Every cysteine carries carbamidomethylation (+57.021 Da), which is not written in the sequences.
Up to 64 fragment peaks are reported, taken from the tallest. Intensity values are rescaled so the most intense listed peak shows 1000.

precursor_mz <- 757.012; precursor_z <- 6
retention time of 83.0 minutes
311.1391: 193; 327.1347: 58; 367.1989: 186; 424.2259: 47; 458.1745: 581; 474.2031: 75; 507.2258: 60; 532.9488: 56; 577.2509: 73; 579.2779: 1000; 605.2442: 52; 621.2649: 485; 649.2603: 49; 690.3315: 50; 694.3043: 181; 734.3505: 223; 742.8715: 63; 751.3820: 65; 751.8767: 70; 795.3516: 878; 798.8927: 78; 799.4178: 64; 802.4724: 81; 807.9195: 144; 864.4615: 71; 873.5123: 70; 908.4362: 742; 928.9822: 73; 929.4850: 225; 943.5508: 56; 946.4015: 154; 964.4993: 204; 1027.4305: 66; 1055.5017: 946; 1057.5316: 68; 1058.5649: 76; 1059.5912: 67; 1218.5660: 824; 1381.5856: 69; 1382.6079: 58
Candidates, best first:
1. GIHKNDKAANDHLSILEAWSDNDTPYLHDDGDNMINMDNK (0.90)
Monoisotopic mass: 4536.0347 Da
Share of listed intensity explained: 24%
Neutral mass: 4536.028 Da
Residues whose order the peaks leave open: G1-A8, A9-S14, L16-E17, S20-T24, P25-M34, M37-K40
Annotation:
y_5++ 311.1391
b_8-NH3++ 424.2259
DNMI internal 474.2031
y_4 507.2258
y_5 621.2649
y_6 734.3505
b_14-NH3++ 742.8715
b_14++ 751.3820
b_14++ 13C 751.8767
b_15-NH3++ 799.4178
b_15++ 807.9195
b_8 864.4615
b_17++ 928.9822
y_16++ 946.4015
b_18++ 964.4993
b_19++ 1057.5316
Likely interfering peptide: MYYFITDPDGYK, 2+, precursor 756.84. Ions: y_3 367.1989, b_3 458.1745, y_5 579.2779, b_4 605.2442, y_6 694.3043, y_7 795.3516, y_8 908.4362, y_9 1055.5017, y_10 1218.5660

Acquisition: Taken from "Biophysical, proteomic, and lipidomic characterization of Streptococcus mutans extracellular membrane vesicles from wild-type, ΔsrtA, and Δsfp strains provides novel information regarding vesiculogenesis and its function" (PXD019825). The sample was sourced from Streptococcus mutans serotype C. Sample conditions: material: cytoplasmic membrane; medium: Terleckyj defined medium; genotype: srtA deletion. The enzyme used for digestion was trypsin. Spectrometer: Q Exactive HF.